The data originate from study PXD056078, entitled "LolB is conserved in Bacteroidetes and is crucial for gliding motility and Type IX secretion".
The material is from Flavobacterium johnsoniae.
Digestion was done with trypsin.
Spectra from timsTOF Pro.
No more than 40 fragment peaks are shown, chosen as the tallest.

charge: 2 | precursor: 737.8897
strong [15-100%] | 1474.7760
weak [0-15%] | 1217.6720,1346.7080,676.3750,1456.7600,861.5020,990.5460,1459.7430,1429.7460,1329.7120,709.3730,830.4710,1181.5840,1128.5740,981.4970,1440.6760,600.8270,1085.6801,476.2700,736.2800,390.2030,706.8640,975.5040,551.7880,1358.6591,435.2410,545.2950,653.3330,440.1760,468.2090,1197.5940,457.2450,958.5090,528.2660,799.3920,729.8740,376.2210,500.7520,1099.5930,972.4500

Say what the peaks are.
precursor (1474.78), y10 (1217.67), y11 (1346.71), y6 (676.38), y7 (861.50), y8 (990.55), y12²⁺ (709.37), b9-H2O (981.50), y10-NH3²⁺ (600.83), y4 (476.27), b5-NH3 (468.21), b7 (799.39)

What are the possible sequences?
{"GAENLEK[+57.0215]SLESLK": "90%"}

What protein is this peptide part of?
Chemotaxis protein MotB (SAMN05444388_11065, A0A1M5SNU0), residues 82 to 94 (shared; other genes: 1).